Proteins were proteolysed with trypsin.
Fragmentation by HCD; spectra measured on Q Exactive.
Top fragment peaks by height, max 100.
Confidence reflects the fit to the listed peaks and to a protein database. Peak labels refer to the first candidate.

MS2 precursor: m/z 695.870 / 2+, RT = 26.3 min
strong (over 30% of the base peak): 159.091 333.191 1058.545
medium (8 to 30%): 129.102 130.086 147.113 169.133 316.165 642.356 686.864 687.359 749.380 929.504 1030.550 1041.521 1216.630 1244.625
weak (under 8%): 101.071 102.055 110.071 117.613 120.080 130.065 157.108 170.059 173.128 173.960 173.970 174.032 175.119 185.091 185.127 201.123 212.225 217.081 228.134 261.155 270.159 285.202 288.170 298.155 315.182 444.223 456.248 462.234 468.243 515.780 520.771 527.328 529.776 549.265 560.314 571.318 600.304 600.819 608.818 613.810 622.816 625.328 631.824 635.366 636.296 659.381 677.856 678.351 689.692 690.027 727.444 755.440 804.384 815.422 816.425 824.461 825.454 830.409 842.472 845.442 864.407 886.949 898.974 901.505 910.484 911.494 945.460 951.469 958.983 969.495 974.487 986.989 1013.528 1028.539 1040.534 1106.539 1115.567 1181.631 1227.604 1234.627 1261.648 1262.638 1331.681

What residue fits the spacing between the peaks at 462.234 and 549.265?
That is a gap of 87.031, so it matches serine (S) (residue mass 87.032).

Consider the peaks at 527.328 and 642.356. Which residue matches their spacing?
Observed 115.028, residue mass 115.027, matched to aspartate (D).

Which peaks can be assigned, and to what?
m/z 147.113: y1
m/z 333.191: y2
m/z 462.234: y3
m/z 549.265: y4
m/z 636.296: y5
m/z 749.380: y6
m/z 864.407: y7
m/z 1106.539: y9
m/z 1234.627: y10
m/z 285.202: b2
m/z 527.328: b4
m/z 642.356: b5
m/z 755.440: b6
m/z 842.472: b7
m/z 929.504: b8
m/z 1058.545: b9
m/z 529.776: b9 2+
m/z 1244.625: b10
m/z 622.816: b10 2+
m/z 129.102: y1-H2O
m/z 130.086: y1-NH3
m/z 315.182: y2-H2O
m/z 316.165: y2-NH3
m/z 444.223: y3-H2O
m/z 608.818: y10-H2O 2+
m/z 625.328: b5-NH3
m/z 824.461: b7-H2O
m/z 911.494: b8-H2O
m/z 456.248: b8-H2O 2+
m/z 1040.534: b9-H2O
m/z 1041.521: b9-NH3
m/z 520.771: b9-H2O 2+
m/z 1227.604: b10-NH3
m/z 613.810: b10-H2O 2+
m/z 727.444: a6
m/z 901.505: a8
m/z 1030.550: a9
m/z 1216.630: a10
m/z 686.864: prec-H2O 2+
m/z 687.359: prec-NH3 2+
m/z 173.128: internal LS-CO
m/z 201.123: internal LS
m/z 217.081: internal SE
m/z 102.055: imm. E
m/z 159.091: imm. W

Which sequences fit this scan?
RKLEDLSSEWK
Posterior probability: 99%
Alternative assignments: none close

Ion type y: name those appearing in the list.
y1, y2, y3, y4, y5, y6, y7, y9 and y10.

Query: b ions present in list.
b2, b4, b5, b6, b7, b8, b9 and b10.

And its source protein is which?
Dystrophin (DMD, P11532), residues 2401 to 2411.